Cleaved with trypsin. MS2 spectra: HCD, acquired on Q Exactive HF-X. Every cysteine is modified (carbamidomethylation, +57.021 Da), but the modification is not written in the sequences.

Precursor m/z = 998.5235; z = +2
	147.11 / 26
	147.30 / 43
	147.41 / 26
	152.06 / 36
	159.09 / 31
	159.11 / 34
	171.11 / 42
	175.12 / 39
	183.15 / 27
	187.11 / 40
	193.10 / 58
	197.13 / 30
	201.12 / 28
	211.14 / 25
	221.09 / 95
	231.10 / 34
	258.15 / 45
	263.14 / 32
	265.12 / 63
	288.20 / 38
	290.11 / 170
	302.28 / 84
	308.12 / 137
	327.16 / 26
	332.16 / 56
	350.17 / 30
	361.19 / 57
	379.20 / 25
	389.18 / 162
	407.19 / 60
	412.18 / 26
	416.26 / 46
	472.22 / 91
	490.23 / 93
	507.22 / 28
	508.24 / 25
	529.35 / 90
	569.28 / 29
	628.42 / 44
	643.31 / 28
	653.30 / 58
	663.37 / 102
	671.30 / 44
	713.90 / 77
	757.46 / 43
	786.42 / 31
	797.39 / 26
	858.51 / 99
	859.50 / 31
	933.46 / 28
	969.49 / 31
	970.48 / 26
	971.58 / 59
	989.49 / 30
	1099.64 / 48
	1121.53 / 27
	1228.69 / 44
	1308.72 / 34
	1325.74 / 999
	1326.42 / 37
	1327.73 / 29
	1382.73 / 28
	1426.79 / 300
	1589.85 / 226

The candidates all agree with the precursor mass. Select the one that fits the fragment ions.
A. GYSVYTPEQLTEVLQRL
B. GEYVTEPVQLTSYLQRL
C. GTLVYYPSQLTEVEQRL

The answer is A, GYSVYTPEQLTEVLQRL. The b and y ions that match come to 18 for A, 3 for B and 2 for C.

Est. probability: 99%
Fragment matches: int. SV-28 (159.11) | int. SV (187.11) | a2 (193.10) | b2 (221.09) | int. TE (231.10) | int. VY (263.14) | int. YT (265.12) | y2 (288.20) | b3-18 (290.11) | b3 (308.12) | int. YSV-18 (332.16) | int. YSV (350.17) | a4 (379.20) | b4-18 (389.18) | b4 (407.19) | y3 (416.26) | y4 (529.35) | y5 (628.42) | a6 (643.31) | b6-18 (653.30) | y11^2 (663.37) | b6 (671.30) | y12^2 (713.90) | y6 (757.46) | y13-18^2 (786.42) | y7 (858.51) | y8 (971.58) | y9 (1099.64) | b10-17 (1121.53) | y10 (1228.69) | y11-17 (1308.72) | y11 (1325.74) | y12 (1426.79) | y13 (1589.85)